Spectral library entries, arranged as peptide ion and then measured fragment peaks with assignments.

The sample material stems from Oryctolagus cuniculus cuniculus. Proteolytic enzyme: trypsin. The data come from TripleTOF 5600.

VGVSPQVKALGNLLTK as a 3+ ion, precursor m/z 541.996
101.071[267] = imm(Q), 110.070[396], 115.086[224], 120.081[546], 129.101[868] = a2, 130.084[254] = y1-17, 136.075[200], 143.120[174], 147.113[201] = y1, 157.097[396] = b2
159.102[174], 175.120[198], 185.095[186], 186.122[178], 187.118[168], 198.126[190], 199.180[459], 200.140[280], 204.134[353], 226.119[906]
228.132[222], 235.109[243], 243.148[234], 244.095[262], 244.132[219], 248.159[633] = y2, 285.157[457] = int LGN, 292.050[564], 295.145[200], 313.152[385] = int SPQ
319.161[273], 325.185[427] = b4-18, 353.217[199], 356.188[212], 361.250[213] = y3, 384.223[168], 388.234[176], 412.216[302] = int VSPQ, 466.233[202], 467.250[280]
469.278[307], 517.277[224], 548.151[224], 568.307[166] = b6, 580.346[200], 583.352[208], 597.373[288], 630.364[292], 641.399[559] = y12(2+), 645.396[481] = y6
710.463[180], 728.328[203], 758.470[294] = y7, 808.454[199], 829.510[829] = y8, 830.531[169], 839.359[214], 856.383[376], 921.551[203], 957.610[999] = y9
1034.634[181], 1056.667[489] = y10, 1368.817[401] = y13, 1524.923[370] = y15
Confidence: very strong, 99%

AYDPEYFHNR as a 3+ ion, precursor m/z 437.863
110.071[202] = imm(H), 119.049[85], 129.106[146], 136.076[999] = imm(Y), 173.126[129], 175.116[117] = y1, 185.092[102] = int DP-28, 199.104[187], 201.128[88], 202.994[819]
207.114[520] = a2, 213.086[115] = int DP, 227.103[215] = int PE, 229.121[88], 234.142[88], 252.110[102] = int HN, 253.099[88], 265.120[88], 268.108[73], 269.139[73]
272.132[88] = y2-17, 279.098[129] = int YD, 285.137[140], 289.161[182] = y2, 342.125[129], 367.238[73], 390.152[73], 409.200[88] = y3-17, 426.215[304] = y3, 461.272[117]
482.230[41], 509.241[58], 537.218[58], 539.244[71] = y8(2+), 556.263[78] = y4-17, 573.287[773] = y4, 576.294[122], 649.379[44], 657.304[44], 675.349[88]
719.325[58] = y5-17, 720.312[50], 736.350[854] = y5, 798.417[44], 847.403[44], 848.332[29], 848.378[40] = y6-17, 862.453[29], 865.394[386] = y6, 875.376[44]
927.451[29], 962.423[88], 962.448[240] = y7, 1153.636[15], 1228.560[16]
Confidence: very strong, 99%

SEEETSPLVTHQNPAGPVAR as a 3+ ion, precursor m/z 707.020
110.072[210] = imm(H), 126.057[210], 129.101[175], 154.049[245], 171.079[205], 183.154[210], 189.087[687] = a2, 211.146[550], 217.080[602] = b2, 231.093[175]
239.115[205], 241.080[350], 249.094[175], 266.121[175] = int HQ, 342.132[205], 346.134[186], 367.174[140], 383.153[175], 393.125[210], 397.172[175]
399.222[210] = int TSPL, 411.147[140], 466.218[177], 481.216[140] = int THQN, 482.257[107], 499.286[382] = y5, 523.773[175] = y10(2+), 570.344[140] = y6, 591.286[105], 645.234[140] = b6-18
650.342[179], 667.386[999] = y7, 728.899[417] = y14(2+), 763.398[226] = y15-18(2+), 772.407[245] = y15(2+), 781.427[959] = y8, 822.935[140] = y16(2+), 823.453[105], 868.416[142], 887.445[105] = y17(2+)
892.469[247] = y9-17, 909.492[871] = y9, 910.519[105], 979.477[70], 1015.541[175], 1026.504[105], 1032.568[70], 1046.557[586] = y10, 1047.508[105], 1103.559[105]
1111.510[70], 1129.536[105], 1147.604[988] = y11, 1246.574[35], 1246.659[107] = y12, 1246.723[37], 1247.626[70], 1284.481[35], 1284.536[35], 1359.788[105]
1427.713[70], 1456.772[212] = y14, 1456.867[45], 1496.709[37]
Confidence: very strong, 99%

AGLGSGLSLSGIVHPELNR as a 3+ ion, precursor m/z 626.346
110.071[251] = imm(H), 120.080[152], 129.101[96], 136.076[100], 143.116[148] = int GL-28, 171.114[93] = int GL, 173.128[75] = int LS-28, 175.120[110] = y1, 183.113[47] = int LS-18, 197.127[54]
199.105[57], 201.122[116] = int LS, 209.138[64], 227.102[110] = int PE, 228.132[68], 235.117[81] = int HP, 240.137[99], 242.150[57] = b3, 252.128[50], 255.107[61]
258.149[148], 264.120[52], 269.161[48], 270.142[111], 272.136[82] = y2-17, 287.171[56], 297.156[75], 326.194[62], 327.168[100], 340.189[104] = int PEL
345.176[87] = int SGLS, 346.150[82], 366.177[51], 383.210[81] = y6(2+), 384.191[61], 385.220[54] = y3-17, 400.238[94], 402.247[162] = y3, 425.214[72] = b6-18, 426.209[51]
440.246[47], 454.229[54] = int PELN, 471.252[74], 494.271[72], 531.287[54] = y4, 594.303[55], 610.338[65] = y5-18, 611.314[131] = y5-17, 628.340[999] = y5, 705.361[52]
748.373[81] = y6-17, 765.403[359] = y6, 766.390[62], 818.432[69] = y16(2+), 864.467[392] = y7, 977.558[69] = y8, 1034.576[337] = y9, 1104.584[47] = y10-17, 1121.601[400], 1121.607[58] = y10
1234.703[118] = y11, 1321.661[48], 1321.708[99] = y12, 1321.737[79]
Confidence: very strong, 99%

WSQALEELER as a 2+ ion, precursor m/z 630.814
110.074[111], 120.078[216], 129.103[241], 130.066[326], 136.075[367], 159.092[601] = imm(W), 170.062[176], 175.117[176] = y1, 185.131[133], 201.121[198]
215.144[110], 225.092[110], 228.113[110], 241.082[110] = int EE-18, 243.135[177] = int LE, 251.152[110], 258.129[199], 259.093[172] = int EE, 260.089[110], 261.155[154]
269.125[110], 274.114[154] = b2, 287.138[132] = y2-17, 301.131[128], 304.167[132] = y2, 312.142[154], 372.172[147], 385.142[132], 400.228[154], 402.181[132] = b3
413.219[150], 417.247[140] = y3, 440.236[111], 483.243[132], 528.302[110], 540.322[110], 546.284[415] = y4, 593.299[98], 644.412[132], 650.337[67]
657.323[198] = y5-18, 675.333[683] = y5, 676.348[88], 677.340[88], 702.359[88], 788.414[802] = y6, 836.404[66], 859.450[936] = y7, 907.446[66], 907.522[67]
923.460[66], 928.458[66], 969.492[111] = y8-18, 970.516[221], 987.503[394] = y8, 1009.534[66], 1018.592[111], 1032.567[66], 1039.523[66], 1056.552[66] = y9-18
1074.536[999] = y9, 1124.494[66], 1128.544[49], 1130.520[66]
Confidence: very strong, 99%